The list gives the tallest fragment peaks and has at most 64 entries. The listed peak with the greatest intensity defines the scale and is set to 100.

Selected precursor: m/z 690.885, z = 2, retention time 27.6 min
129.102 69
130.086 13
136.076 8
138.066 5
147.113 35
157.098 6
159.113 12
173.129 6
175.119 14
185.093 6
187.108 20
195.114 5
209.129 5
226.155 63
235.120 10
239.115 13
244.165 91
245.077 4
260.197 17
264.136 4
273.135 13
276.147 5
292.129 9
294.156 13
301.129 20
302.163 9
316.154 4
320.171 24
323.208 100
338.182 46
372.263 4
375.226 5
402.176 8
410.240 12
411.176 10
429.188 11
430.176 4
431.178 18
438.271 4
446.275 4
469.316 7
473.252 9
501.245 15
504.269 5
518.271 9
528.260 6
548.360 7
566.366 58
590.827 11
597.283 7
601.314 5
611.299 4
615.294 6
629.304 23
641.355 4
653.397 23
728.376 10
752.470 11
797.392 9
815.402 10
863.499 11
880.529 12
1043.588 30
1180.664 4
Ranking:
1) VTHYQVSPPKPK	near certain
Backbone bonds with an ion: 11 of 11
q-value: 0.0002
Protein: Adenylate/guanylate cyclase catalytic domain protein (TDE_0401, Q73QP2)
Residues: 776-787
Species: Treponema denticola
Precursor neutral mass: 1379.755 Da
Residues whose order the peaks leave open: none
Assigned peaks: y_1 +K = 147.113, y_2 +P = 244.165, y_3 +K = 372.263, y_4 +P = 469.316, y_5 +P = 566.366, y_6 +S = 653.397, y_7 +V = 752.470, y_8 +Q = 880.529, y_9 +Y = 1043.588, y_10++ +H = 590.827, y_11++ +T = 641.355, b_3 +VTH = 338.182, b_4 +Y = 501.245, b_5 +Q = 629.304, b_6 +V = 728.376, b_7 +S = 815.402, y_1-H2O = 129.102, y_1-NH3 = 130.086, y_2-H2O = 226.155, y_8-NH3 = 863.499, b_3-H2O = 320.171, b_5-H2O = 611.299, b_7-H2O = 797.392, a_2 = 173.129, a_4 = 473.252, a_5 = 601.314, internal-SP-CO = 157.098, internal-VS-CO = 159.113, internal-SP = 185.093, internal-VS = 187.108, internal-PP = 195.114, internal-TH = 239.115, internal-YQ-CO = 264.136, internal-HY-CO = 273.135, internal-YQ = 292.129, internal-HY = 301.129, internal-PPK = 323.208, internal-THY = 402.176, internal-SPPK = 410.240, internal-HYQ = 429.188, internal-HYQV = 528.260, Imm-Y = 136.076

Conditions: The sample was obtained from Treponema denticola ATCC 35405. The sample: strain: ATCC 35405. Proteins were proteolysed with trypsin. Tandem mass spectra were obtained on Q Exactive.